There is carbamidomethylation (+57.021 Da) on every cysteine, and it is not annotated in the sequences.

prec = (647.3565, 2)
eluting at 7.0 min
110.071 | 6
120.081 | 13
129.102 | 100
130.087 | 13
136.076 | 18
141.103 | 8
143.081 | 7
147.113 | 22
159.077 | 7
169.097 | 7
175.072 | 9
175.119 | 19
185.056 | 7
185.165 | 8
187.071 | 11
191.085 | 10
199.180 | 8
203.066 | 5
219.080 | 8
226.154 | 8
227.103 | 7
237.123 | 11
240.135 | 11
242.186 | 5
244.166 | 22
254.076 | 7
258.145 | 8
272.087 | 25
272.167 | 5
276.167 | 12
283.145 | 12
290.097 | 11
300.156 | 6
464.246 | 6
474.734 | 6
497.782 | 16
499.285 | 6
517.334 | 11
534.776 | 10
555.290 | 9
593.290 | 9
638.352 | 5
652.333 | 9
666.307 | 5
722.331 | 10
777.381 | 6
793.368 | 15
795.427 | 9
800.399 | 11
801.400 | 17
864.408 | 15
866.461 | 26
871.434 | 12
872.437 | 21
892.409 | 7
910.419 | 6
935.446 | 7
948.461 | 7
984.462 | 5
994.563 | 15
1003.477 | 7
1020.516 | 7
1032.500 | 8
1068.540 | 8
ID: DAIKAYDKLEK
Reliability: 0.99
Not ruled out: none
PTMs: none | Molecular formula: C58H96N14O19 | Matched intensity: 37% | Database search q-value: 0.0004 | Protein: Ribosome-recycling factor, chloroplastic (LOC100834081, I1GT88) | Residues: 215-225 | Taxon: Brachypodium distachyon | Precursor neutral mass: 1292.698 Da
Ion assignments: 129.102 y1-H2O+; 866.461 y7+; 147.113 y1+; 136.076 Imm-Y; 497.782 y8++; 994.563 y8+; 130.087 y1-NH3+; 187.071 b2+; 517.334 y4+; 795.427 y6+; 258.145 y2-H2O+; 159.077 a2+; 300.156 b3+; 777.381 b7+; 499.285 b5+; 638.352 precursor-H2O++

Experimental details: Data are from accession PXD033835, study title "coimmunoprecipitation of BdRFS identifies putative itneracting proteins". This sample is of Brachypodium distachyon origin. Sample conditions: material: leaf; health: healthy; extract: co-immunoprecipitation eluate, in-gel trypsin digest. For digestion, trypsin was used. Instrument: Q Exactive HF (fragmentation by HCD).